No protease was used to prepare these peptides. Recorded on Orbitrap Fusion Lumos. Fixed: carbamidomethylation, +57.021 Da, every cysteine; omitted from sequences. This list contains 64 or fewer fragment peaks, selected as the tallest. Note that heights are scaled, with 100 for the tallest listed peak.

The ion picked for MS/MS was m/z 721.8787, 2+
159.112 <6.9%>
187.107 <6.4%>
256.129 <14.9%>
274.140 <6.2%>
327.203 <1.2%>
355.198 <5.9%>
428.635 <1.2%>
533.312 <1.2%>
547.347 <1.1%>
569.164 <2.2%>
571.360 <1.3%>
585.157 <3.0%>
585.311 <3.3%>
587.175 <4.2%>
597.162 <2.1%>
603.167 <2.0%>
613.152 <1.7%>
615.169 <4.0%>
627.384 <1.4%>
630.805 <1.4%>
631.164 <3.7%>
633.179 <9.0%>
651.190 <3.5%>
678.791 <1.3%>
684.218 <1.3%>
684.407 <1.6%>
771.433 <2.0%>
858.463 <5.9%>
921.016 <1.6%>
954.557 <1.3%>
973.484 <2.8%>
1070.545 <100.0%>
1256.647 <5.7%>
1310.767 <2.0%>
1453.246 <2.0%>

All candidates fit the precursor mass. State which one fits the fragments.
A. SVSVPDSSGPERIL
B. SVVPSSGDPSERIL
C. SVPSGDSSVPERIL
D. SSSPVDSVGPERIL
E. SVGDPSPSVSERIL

Result: A, SVSVPDSSGPERIL. Tally of matched b and y ions: 10 for A, 3 for B, 3 for C, 2 for D and 2 for E.

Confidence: 99%
Peaks accounted for: {"159.112": "a(2)", "187.107": "b(2)", "256.129": "b(3)-H2O", "274.140": "b(3)", "355.198": "b(4)-H2O", "585.311": "y(11)++", "627.384": "y(5)", "684.407": "y(6)", "771.433": "y(7)", "858.463": "y(8)", "973.484": "y(9)", "1070.545": "y(10)", "1256.647": "y(12)"}